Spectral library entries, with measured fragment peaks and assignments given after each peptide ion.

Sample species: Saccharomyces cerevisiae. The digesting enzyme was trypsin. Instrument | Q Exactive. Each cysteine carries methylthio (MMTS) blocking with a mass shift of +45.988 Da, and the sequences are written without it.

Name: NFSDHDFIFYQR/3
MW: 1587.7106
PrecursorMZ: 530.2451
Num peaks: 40
110.071 26 Imm-H
120.081 100 Imm-F
129.102 10
130.065 14
133.086 33
136.075 29 Imm-Y
147.113 6
175.086 9
175.119 25 y1
177.112 9
187.144 11
215.139 8
217.097 8
234.123 34 a2
253.092 10 internal DH
283.142 7
286.150 10 y2-NH3
289.134 8
303.179 14 y2
306.159 14
327.129 7
328.132 7
345.153 7
398.165 4
399.171 11
455.152 9 internal SDHD
466.239 53 y3
484.262 4
512.252 11
563.278 11 y8++
602.217 9
613.307 100 y4
657.224 7
682.207 12
726.396 16 y5
804.296 10
829.282 8
863.327 8 b7
873.461 20 y6
988.487 21 y7
Conf.: 0.99